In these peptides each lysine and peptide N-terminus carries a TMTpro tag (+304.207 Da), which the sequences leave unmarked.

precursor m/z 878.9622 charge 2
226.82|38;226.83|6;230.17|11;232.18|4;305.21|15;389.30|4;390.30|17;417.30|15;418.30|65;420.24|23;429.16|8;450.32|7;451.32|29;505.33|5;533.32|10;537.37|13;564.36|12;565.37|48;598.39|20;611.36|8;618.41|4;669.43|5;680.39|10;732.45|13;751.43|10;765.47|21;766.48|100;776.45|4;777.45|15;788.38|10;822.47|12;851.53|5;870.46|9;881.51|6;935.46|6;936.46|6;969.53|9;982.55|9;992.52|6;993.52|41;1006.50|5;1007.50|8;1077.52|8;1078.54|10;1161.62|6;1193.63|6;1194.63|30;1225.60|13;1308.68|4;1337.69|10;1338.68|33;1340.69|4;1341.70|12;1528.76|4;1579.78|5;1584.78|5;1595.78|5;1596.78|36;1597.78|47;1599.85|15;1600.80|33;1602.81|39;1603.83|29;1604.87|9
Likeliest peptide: DLFAAFPATAGSER, fairly high
Modifications: only the fixed ones; Elemental formula: C73[13C]7H122N18[15N]2O24; Precursor mass error: -1.0 ppm; Explained intensity: 15%; Bond coverage: 6 of 13; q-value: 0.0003; Protein: Uncharacterized protein (Bd1260, Q6MNJ3); Species: Bdellovibrio bacteriovorus; Observed mass: 1755.910 Da
Matched peaks:
305.21 tag ion
420.24 b1
505.33 a2
533.32 b2
680.39 b3
751.43 b4
788.38 y8
822.47 b5
870.46 precursor-NH3++
935.46 y9
936.46 y9 isotope
969.53 b6
1006.50 y10
1077.52 y11
1078.54 y11 isotope
1337.69 y13

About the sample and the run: Source organism: Bdellovibrio bacteriovorus HD100. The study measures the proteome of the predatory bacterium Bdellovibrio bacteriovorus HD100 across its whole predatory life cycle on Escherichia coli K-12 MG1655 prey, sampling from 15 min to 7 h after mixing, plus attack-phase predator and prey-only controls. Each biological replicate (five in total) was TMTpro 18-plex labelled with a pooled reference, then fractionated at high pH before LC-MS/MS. Sample details: strain: HD100 and K-12 MG1655; material: cell pellet; genotype: wild type; medium: Ca/HEPES buffer. The sample was digested using trypsin. The spectra were recorded on Orbitrap Fusion Lumos.